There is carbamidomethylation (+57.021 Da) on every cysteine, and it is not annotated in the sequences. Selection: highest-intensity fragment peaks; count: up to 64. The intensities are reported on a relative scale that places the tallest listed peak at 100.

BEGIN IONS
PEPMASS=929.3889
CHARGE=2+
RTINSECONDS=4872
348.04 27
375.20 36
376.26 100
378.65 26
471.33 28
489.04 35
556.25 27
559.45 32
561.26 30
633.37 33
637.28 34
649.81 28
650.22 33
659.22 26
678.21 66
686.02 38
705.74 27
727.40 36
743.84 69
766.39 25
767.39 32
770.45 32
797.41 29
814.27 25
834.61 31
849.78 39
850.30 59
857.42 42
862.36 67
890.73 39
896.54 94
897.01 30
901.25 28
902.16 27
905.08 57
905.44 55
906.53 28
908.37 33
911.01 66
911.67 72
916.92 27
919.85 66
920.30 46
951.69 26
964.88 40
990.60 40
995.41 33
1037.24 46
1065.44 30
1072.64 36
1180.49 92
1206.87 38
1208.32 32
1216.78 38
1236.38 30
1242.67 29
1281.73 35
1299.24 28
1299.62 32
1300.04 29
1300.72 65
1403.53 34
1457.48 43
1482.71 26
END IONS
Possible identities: {"DAVDGGYDEDGGFAIN(+0.98)GGK": "55%"}
Observed mass: 1856.763 Da
Fragment annotation: 376.26 y4, 471.33 y5-H2O, 489.04 y5, 678.21 b7, 920.30 prec-H2O^2, 1037.24 b10, 1065.44 y11, 1180.49 y12, 1457.48 y15, 1482.71 b15

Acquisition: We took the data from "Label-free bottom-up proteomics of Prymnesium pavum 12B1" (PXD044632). The specimen is from Prymnesium parvum. The protease used was trypsin. Fragment spectra were generated by CID and measured on Orbitrap Fusion. Fragment masses are of low resolution, good to about 0.5 m/z.